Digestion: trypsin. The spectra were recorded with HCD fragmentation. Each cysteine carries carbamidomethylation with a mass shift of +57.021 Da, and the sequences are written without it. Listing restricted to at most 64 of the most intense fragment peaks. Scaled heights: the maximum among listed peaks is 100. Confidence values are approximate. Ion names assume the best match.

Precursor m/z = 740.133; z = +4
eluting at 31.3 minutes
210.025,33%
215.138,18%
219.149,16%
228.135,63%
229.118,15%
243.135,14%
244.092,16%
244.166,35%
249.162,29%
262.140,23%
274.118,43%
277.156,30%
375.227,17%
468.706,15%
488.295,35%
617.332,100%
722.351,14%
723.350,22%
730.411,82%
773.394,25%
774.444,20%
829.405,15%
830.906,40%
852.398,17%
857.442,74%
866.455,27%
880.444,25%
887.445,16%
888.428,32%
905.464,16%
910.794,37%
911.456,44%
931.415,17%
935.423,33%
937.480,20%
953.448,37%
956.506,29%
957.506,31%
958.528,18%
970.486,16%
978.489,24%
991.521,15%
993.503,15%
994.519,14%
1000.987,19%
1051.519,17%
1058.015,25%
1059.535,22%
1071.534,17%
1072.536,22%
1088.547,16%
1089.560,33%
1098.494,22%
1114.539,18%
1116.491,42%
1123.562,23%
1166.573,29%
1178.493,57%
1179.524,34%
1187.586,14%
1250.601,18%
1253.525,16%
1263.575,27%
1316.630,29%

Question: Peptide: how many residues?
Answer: Residue count: 25.

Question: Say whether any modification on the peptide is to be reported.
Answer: No modifications to list.

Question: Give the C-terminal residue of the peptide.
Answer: Residue: lysine (K).

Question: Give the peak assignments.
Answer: {"617.33": "y5", "730.41": "y6", "1187.59": "y10", "1316.63": "y11", "773.39": "y13^2", "830.91": "y14^2", "887.45": "y15^2", "994.52": "y17^2", "1123.56": "y19^2", "910.79": "y23^3", "228.14": "b2", "970.49": "b8", "1071.53": "b9", "1000.99": "b17^2", "1058.02": "b18^2", "1114.54": "b19^2", "953.45": "b8-NH3", "1072.54": "b9 13C"}

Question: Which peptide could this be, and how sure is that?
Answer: NILDQKEETLIDTKEDDNLIENNIK - very strong, 99%

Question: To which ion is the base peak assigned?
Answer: The ion y5 gives the peak at m/z 617.332; it corresponds to the last 5 residues (ENNIK), charge 1+.